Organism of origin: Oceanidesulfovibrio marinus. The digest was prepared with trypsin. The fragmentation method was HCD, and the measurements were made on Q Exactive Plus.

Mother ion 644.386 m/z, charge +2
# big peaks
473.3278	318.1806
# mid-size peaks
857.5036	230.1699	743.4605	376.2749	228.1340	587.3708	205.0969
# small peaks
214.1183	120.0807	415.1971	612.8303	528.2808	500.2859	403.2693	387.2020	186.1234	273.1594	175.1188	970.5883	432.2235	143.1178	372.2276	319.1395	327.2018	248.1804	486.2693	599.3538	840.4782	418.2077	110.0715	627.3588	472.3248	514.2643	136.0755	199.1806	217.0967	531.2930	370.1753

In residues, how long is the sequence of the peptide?
Its length is 10 residues.

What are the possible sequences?
FGIINVGNPK(+229.16)
Assignment confidence: 0.99

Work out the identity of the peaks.
120.0807  imm F
186.1234  internal-NV-28
205.0969  b2
214.1183  internal-NV
228.1340  internal-IN
230.1699  intact tag
318.1806  b3
327.2018  internal-INV
376.2749  y1
473.3278  y2
528.2808  b5-17
587.3708  y3
743.4605  y5
840.4782  y6-17
857.5036  y6
970.5883  y7

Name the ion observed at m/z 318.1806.
That peak, m/z 318.1806, is b3: the first 3 residues (FGI), charge 1+.

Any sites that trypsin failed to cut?
Count: 0.